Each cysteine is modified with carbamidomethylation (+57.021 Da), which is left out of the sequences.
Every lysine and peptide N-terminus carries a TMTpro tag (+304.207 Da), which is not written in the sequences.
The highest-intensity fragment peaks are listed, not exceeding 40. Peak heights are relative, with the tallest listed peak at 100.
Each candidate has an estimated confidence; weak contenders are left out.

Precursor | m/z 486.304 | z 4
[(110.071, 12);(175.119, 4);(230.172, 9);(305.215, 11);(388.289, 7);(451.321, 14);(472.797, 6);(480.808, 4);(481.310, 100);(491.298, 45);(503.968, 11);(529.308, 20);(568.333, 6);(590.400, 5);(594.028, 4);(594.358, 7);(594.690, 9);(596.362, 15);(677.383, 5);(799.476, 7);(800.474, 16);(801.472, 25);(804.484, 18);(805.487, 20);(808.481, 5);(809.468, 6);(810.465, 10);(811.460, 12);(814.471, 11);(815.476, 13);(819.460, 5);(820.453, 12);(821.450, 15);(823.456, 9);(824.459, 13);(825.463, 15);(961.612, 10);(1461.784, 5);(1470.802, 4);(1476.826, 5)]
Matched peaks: 451.321: y1; 961.612: y6; 481.310: y6(2+); 491.298: b3(2+); 568.333: b5(2+); 590.400: y2-NH3; 472.797: y6-NH3(2+); 305.215: whole tag
Likeliest peptide: KEDPGSLRK (fairly high)
Intensity explained: 37% | Bond coverage: 3 of 8 | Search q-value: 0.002 | Protein match: G protein-regulated inducer of neurite outgrowth 1 (GPRIN1, Q7Z2K8)

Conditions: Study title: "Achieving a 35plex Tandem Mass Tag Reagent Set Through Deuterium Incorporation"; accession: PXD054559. Organism of origin: Homo sapiens. The digesting enzyme was trypsin. Fragmentation used: HCD.